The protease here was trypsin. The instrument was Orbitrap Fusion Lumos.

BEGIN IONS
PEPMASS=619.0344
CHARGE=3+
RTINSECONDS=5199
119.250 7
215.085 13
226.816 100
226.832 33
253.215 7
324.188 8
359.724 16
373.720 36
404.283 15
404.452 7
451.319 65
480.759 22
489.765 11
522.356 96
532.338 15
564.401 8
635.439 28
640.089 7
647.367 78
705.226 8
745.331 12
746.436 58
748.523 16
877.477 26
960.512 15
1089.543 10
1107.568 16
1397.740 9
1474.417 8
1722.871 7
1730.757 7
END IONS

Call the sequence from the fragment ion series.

Precursor m/z = 619.0344, charge = 3+, neutral mass = 1854.081 Da.

In the y series, reading runs from the C-terminus and begins at water plus a proton (19.018):
y1 451.319: +432.301 = K(+304.21)
y2 522.356: +71.037 = A
y3 635.439: +113.083 = L/I
y4 748.523: +113.084 = L/I
Spacing between the final y ion and MH+: 1106.57 = unidentified residues

b series | from N-terminus | start H+ (1.007):
b1 404.283: +403.276 = V with the terminal +304.21
b2 532.338: +128.055 = Q
b3 647.367: +115.029 = D
b4 746.436: +99.069 = V
b5 877.477: +131.041 = M
b7 1107.568: +230.091 = possibly E + T, or M + V (order not shown)

So far the sequence reads (tmtpro)-VQDVM[230.091]LLAK(tmtpro), with masses in place of the unread parts. L = Leu or Ile.

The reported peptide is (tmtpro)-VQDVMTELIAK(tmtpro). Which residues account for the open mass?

TE weighs 230.090, for the gap of 230.091.
Calculated mass 1854.078 Da; observed 1854.081 Da.

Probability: 0.99
Assigned peaks: b1 at 404.283 | y1 at 451.319 | y2 at 522.356 | b2 at 532.338 | y3 at 635.439 | b3 at 647.367 | b4 at 746.436 | y4 at 748.523 | b5 at 877.477 | b6-H2O at 960.512 | b7 at 1107.568